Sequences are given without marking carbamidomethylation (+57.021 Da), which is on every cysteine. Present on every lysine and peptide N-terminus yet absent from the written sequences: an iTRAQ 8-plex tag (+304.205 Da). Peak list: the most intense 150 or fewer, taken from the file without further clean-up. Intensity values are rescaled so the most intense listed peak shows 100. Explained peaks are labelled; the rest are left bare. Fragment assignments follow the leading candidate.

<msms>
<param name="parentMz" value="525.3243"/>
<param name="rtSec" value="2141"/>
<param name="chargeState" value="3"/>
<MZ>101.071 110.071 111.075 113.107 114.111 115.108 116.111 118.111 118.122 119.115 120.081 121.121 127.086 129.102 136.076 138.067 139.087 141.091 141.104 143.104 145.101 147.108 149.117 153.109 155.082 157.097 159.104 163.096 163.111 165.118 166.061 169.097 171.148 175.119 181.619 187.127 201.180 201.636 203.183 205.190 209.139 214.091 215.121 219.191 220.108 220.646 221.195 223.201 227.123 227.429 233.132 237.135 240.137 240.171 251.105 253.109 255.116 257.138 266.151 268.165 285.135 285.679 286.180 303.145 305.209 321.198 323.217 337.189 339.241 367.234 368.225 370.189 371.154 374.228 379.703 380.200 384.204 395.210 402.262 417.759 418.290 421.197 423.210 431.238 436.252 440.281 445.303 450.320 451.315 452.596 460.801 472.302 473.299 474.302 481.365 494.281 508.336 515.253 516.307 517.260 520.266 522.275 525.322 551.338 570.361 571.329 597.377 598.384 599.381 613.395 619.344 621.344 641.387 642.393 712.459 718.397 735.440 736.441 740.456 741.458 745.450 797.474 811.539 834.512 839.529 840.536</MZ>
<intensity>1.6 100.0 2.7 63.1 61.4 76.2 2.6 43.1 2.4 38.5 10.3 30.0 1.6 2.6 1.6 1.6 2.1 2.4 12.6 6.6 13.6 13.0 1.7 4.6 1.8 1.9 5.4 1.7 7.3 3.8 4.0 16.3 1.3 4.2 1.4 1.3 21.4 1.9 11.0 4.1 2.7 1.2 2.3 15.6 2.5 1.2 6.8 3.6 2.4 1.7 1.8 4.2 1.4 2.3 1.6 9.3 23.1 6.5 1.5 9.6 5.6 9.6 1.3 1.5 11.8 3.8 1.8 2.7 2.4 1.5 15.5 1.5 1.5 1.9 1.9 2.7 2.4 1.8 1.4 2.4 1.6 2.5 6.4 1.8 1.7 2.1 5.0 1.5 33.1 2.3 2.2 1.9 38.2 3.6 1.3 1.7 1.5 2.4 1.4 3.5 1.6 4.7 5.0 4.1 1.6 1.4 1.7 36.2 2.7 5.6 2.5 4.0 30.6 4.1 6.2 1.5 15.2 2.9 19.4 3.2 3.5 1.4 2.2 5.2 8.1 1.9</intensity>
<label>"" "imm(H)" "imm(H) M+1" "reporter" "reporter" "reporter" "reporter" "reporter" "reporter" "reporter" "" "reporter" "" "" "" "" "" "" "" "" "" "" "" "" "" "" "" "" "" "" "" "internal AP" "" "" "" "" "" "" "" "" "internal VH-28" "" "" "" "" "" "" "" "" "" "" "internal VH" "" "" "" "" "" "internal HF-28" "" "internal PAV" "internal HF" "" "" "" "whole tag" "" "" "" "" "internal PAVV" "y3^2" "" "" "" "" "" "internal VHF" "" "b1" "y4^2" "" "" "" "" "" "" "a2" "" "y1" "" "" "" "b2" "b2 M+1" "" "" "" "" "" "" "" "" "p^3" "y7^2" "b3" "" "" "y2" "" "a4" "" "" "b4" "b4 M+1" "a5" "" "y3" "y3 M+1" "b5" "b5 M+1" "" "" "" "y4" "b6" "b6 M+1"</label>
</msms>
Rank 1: PAPAVVHFK
Confidence: 99%
Other candidates: n/a
Mods: only the fixed ones
Elemental formula: C61[13C]14H120N18[15N]2O16
Mass error: -5.8 ppm
Cleavages seen: 8 of 8
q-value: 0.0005
From protein: Tensin-2 (TNS2, A0A452DSA4)
Protein's organism: Capra hircus
Measured neutral mass: 1572.951 Da

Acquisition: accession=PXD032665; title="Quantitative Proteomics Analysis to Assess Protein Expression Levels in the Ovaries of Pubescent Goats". Organism(s): Capra hircus. Sample details: strain: Anhui white goat; material: ovary; itraq mix: prepubertal and pubertal ovaries. The digesting enzyme was trypsin. Tandem mass spectra were obtained on Q Exactive HF.